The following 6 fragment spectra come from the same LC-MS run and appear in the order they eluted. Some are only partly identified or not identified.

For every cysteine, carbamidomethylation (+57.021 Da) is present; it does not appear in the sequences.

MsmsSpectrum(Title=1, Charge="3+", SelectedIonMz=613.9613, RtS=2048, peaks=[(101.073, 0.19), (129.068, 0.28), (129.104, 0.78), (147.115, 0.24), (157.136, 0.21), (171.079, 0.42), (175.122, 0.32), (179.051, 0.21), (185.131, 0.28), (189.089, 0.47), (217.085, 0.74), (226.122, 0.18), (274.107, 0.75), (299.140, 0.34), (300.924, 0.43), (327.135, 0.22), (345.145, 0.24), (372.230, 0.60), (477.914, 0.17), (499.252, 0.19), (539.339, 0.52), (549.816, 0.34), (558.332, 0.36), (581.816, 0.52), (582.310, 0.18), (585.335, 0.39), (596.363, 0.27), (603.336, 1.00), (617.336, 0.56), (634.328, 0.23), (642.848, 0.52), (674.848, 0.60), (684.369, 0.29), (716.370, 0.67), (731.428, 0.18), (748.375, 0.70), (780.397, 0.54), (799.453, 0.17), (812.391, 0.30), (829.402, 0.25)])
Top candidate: TDGAM[Oxidation]DAGNM[Dioxidation]LKPMLAR
Confidence: doubtful
Lower-ranked matches: TDGAM[Oxidation]DAGNMLKPM[Dioxidation]LAR [doubtful]; TDGAMDAGNM[Dioxidation]LKPM[Oxidation]LAR [doubtful]
Positional isomers that this scan does not fully resolve.
Interpreted peaks for the first candidate: 175.122 [y_1], 189.089 [a_2], 217.085 [b_2], 274.107 [b_3], 327.135 [b_4-H2O], 345.145 [b_4], 581.816 [y_10 2+], 617.336 [y_11 2+], 674.848 [y_12 2+], 716.370 [y_13-CH4SO 2+], 748.375 [y_13 2+], 780.397 [y_15-CH4SO 2+], 812.391 [y_15 2+]

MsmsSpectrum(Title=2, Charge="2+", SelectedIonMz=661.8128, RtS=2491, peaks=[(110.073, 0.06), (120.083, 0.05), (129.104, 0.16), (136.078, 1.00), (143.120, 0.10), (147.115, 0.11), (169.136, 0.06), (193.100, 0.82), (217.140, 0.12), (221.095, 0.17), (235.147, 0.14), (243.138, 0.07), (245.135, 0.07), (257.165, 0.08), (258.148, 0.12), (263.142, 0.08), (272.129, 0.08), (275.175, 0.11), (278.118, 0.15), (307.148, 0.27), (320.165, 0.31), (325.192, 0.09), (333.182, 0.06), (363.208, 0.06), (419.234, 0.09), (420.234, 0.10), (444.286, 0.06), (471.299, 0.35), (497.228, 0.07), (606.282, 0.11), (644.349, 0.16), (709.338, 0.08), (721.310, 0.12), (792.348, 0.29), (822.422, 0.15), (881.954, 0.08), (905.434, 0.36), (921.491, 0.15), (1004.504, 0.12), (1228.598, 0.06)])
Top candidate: unassigned

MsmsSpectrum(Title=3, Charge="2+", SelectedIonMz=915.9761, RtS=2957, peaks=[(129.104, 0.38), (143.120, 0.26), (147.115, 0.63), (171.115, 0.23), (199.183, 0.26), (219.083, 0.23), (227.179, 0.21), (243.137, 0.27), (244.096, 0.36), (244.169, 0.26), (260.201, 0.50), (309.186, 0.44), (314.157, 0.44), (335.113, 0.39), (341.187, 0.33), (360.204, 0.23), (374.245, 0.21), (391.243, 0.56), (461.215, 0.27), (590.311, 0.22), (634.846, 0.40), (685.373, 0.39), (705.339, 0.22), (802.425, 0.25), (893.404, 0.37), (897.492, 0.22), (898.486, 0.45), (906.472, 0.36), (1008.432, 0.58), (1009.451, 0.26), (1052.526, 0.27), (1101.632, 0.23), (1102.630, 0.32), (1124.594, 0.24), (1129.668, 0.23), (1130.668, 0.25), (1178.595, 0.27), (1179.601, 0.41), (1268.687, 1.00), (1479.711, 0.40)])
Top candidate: MSLETPSHENVTIMLK selected as M+1
Confidence: fairly confident
Interpreted peaks: 129.104 [y_1-H2O], 147.115 [y_1], 219.083 [b_2], 260.201 [y_2], 314.157 [b_3-H2O], 391.243 [y_3], 461.215 [b_4], 634.846 [y_11 2+], 685.373 [y_12 2+], 906.472 [p-H2O 2+], 1268.687 [y_11]

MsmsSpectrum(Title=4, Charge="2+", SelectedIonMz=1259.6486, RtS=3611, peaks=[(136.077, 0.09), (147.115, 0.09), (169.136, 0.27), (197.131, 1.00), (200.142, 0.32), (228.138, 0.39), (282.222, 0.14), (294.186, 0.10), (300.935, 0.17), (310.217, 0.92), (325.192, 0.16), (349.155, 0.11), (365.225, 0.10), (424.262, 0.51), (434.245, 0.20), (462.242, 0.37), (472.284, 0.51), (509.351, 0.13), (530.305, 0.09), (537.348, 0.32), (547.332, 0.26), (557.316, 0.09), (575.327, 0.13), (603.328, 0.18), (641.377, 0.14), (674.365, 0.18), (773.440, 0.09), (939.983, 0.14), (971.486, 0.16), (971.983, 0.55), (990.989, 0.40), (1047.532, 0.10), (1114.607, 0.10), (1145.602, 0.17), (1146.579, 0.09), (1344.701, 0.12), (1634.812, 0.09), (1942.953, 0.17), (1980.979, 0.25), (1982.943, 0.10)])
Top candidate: AIGYGIPGETVDGNDM[Oxidation]VAVYLAFK selected as M+2
Confidence: tentative
Lower-ranked matches: AIGYGIPGETVDGN[Deamidated]DM[Oxidation]VAVYLAFK selected as M+1 [doubtful]; AIGYGIP[Oxidation]GETVDGNDMVAVYLAFK selected as M+2 [doubtful]
Interpreted peaks for the first candidate: 136.077 [immonium Y], 147.115 [y_1], 294.186 [y_2], 365.225 [y_3], 434.245 [a_5], 462.242 [b_5], 547.332 [a_6], 557.316 [b_6-H2O], 575.327 [b_6], 641.377 [y_5], 971.486 [y_18 2+], 971.983 [y_18 2+ isotope], 1047.532 [y_20-H2O 2+]
Further peaks fit a co-eluting peptide: NIPVIPSYGMTETAAQAVAMPLDK/2 at m/z 1259.14, with 228.138 [b_2], 325.192 [b_3], 424.262 [b_4], 472.284 [y_4], 537.348 [b_5], 603.328 [y_5], 674.365 [y_6], 773.440 [y_7], 1114.607 [y_11], 1344.701 [y_13], 1980.979 [y_19]

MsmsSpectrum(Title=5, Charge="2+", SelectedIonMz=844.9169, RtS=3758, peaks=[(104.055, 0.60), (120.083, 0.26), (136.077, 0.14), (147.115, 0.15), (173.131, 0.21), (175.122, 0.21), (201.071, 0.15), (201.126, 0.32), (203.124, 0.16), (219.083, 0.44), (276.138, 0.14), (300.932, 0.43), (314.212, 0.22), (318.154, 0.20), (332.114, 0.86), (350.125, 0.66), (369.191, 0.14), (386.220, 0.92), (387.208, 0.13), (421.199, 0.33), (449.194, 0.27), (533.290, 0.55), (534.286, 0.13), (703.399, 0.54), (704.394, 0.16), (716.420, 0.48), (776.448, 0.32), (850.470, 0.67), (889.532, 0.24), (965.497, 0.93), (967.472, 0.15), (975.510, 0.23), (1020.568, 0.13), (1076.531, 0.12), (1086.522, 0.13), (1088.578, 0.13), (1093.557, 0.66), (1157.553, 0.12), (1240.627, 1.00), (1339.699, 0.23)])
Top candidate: MSMVFQN[Deamidated]FGLFPNR
Confidence: confident
Interpreted peaks: 104.055 [immonium M], 120.083 [immonium F], 175.122 [y_1], 201.071 [b_2-H2O], 219.083 [b_2], 276.138 [internal FQ], 318.154 [internal SMV], 332.114 [b_3-H2O], 350.125 [b_3], 369.191 [y_3-NH3], 386.220 [y_3], 421.199 [a_4], 449.194 [b_4], 533.290 [y_4], 703.399 [y_6], 850.470 [y_7], 965.497 [y_8], 1076.531 [y_9-NH3], 1093.557 [y_9], 1240.627 [y_10], 1339.699 [y_11]

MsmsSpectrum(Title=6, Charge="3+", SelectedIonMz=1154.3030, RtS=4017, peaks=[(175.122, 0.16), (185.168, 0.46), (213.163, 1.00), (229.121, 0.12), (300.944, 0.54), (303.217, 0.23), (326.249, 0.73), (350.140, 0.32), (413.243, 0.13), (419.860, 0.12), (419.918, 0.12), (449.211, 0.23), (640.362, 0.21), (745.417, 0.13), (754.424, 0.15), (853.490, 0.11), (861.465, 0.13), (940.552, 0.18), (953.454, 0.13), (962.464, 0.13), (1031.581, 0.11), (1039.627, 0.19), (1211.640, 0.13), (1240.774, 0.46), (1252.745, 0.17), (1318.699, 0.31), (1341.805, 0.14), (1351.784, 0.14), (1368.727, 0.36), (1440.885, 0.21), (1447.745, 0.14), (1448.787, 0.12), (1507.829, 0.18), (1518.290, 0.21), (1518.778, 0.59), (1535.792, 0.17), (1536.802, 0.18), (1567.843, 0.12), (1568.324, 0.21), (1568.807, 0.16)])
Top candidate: VILVGDGAVGSAYAFSLVN[Deamidated]QGIGNELGIIDVDKR
Confidence: doubtful
Lower-ranked matches: VILVGDGAVGSAYAFSLVNQGIGN[Deamidated]ELGIIDVDKR [doubtful]; VILVGDGAVGSAYAFSLVNQGIGNELGIIDVDKR selected as M+1 [doubtful]
Interpreted peaks for the first candidate: 175.122 [y_1], 185.168 [a_2], 213.163 [b_2], 229.121 [internal ID], 303.217 [y_2], 326.249 [b_3], 413.243 [internal ELGI], 745.417 [y_6], 1211.640 [y_22 2+], 1368.727 [y_26 2+], 1518.778 [y_30 2+], 1568.324 [y_31 2+]

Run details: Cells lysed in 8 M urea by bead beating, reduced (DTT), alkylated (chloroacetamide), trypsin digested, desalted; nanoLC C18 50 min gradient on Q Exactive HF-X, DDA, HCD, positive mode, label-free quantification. Recorded for this sample: material: bacterial cells; medium: meat simulation medium; time: exponential growth phase. Protease for the digest: trypsin. Instrument = Q Exactive HF-X; fragmentation = HCD.